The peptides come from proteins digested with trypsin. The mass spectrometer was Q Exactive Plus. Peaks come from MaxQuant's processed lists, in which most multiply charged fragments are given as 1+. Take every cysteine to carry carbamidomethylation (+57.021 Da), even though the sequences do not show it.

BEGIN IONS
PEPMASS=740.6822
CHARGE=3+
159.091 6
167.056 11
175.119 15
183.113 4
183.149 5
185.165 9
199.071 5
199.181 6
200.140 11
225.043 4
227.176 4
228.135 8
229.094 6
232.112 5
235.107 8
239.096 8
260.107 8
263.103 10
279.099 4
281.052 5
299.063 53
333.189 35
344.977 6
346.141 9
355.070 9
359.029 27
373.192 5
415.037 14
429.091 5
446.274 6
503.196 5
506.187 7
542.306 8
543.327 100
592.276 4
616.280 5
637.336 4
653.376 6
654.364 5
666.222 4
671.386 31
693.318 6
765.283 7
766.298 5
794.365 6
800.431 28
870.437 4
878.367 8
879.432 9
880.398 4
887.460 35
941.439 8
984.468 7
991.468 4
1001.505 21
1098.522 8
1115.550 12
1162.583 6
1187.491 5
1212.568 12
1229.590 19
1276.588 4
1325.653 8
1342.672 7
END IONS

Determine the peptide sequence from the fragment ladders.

Precursor m/z 740.6822 at 3+ works out to 2219.025 Da neutral mass.

y series read C-terminus first; origin at water plus a proton (19.018):
y1 175.119: +156.101 = R
y3 333.189: +158.070 = a gap that could be A + S, or G + T
y4 446.274: +113.085 = L/I
y5 543.327: +97.053 = P
y6 671.386: +128.059 = Q
y7 800.431: +129.045 = E
y8 887.460: +87.029 = S
y9 1001.505: +114.045 = N
y10 1115.550: +114.045 = N
y11 1229.590: +114.040 = N
y12 1342.672: +113.082 = L/I
From the last y ion up to MH+: 877.36 = unidentified residues

With a proton (1.007) as the starting point, the b ladder from the N-terminus reads:
b2 263.103: +262.096 = a gap that could be D + F, or M + M
b 506.187: +243.084 = a gap that could be D + Q, or E + N, or G + W
b 666.222: +160.035 = C(+57.02)
b 765.283: +99.061 = V
b 878.367: +113.084 = L/I
b 991.468: +113.101 = L/I

Result: <gap 262.096><gap 243.084>CVLLNNNSEQPL<gap 158.070>R, incomplete where a mass is shown. L = Leu or Ile.

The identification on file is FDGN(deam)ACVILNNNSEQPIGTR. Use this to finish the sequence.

- FD: calculated 262.095, observed 262.096
- GN(deam)A: calculated 243.086, observed 243.084
- GT: calculated 158.069, observed 158.070
Peptide mass: 2219.028 Da (calculated).

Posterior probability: 95%
Explained peaks: y1+ 175.119 | int. IL-CO 199.181 | int. LN-CO 200.140 | int. IL 227.176 | int. LN 228.135 | int. NN 229.094 | int. CV-CO 232.112 | a2+ 235.107 | int. CV 260.107 | b2+ 263.103 | y3+ 333.189 | int. CVI 373.192 | y4+ 446.274 | b5+ 506.187 | y5+ 543.327 | y6-H2O+ 653.376 | y6-NH3+ 654.364 | b6+ 666.222 | y6+ 671.386 | b7+ 765.283 | y7+ 800.431 | y8-NH3+ 870.437 | b8+ 878.367 | y8+ 887.460 | b9+ 991.468 | y9+ 1001.505 | y10-NH3+ 1098.522 | y10+ 1115.550 | y11-NH3+ 1212.568 | y11+ 1229.590 | y12-NH3+ 1325.653 | y12+ 1342.672